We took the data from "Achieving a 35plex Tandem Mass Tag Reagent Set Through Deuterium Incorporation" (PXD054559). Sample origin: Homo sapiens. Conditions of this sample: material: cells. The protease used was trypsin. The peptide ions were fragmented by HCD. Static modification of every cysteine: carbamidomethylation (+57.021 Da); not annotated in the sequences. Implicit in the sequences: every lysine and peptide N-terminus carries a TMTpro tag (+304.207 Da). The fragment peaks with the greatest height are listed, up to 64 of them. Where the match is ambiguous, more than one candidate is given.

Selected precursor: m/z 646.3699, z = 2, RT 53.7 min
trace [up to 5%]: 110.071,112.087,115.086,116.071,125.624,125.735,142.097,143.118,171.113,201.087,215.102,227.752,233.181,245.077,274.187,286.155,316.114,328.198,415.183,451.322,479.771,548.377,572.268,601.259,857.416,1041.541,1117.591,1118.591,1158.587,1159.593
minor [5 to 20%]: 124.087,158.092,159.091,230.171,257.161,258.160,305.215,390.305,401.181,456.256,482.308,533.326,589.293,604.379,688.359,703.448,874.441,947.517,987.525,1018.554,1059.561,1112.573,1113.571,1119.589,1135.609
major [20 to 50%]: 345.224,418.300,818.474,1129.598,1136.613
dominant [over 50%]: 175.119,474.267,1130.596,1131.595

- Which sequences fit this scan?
  LWVDEAVR, 0.99

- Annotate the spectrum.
  y(1) (175.12) | y(2) (274.19) | y(3) (345.22) | y(4) (474.27) | y(5) (589.29) | y(6) (688.36) | y(7) (874.44) | b(1) (418.30) | b(2) (604.38) | b(3) (703.45) | b(4) (818.47) | b(5) (947.52) | b(6) (1018.55) | y(1)-NH3 (158.09) | y(2)-NH3 (257.16) | y(3)-NH3 (328.20) | y(4)-H2O (456.26) | y(5)-NH3 (572.27) | y(7)-NH3 (857.42) | a(1) (390.31) | int. AV-CO (143.12) | int. AV (171.11) | int. EA (201.09) | int. VD (215.10) | int. DE (245.08) | int. WV-CO (258.16) | int. WV (286.16) | int. DEA (316.11) | int. WVD (401.18) | int. VDEA (415.18) | Imm-R-NH3 (112.09) | Imm-W (159.09) | tag ion (305.22)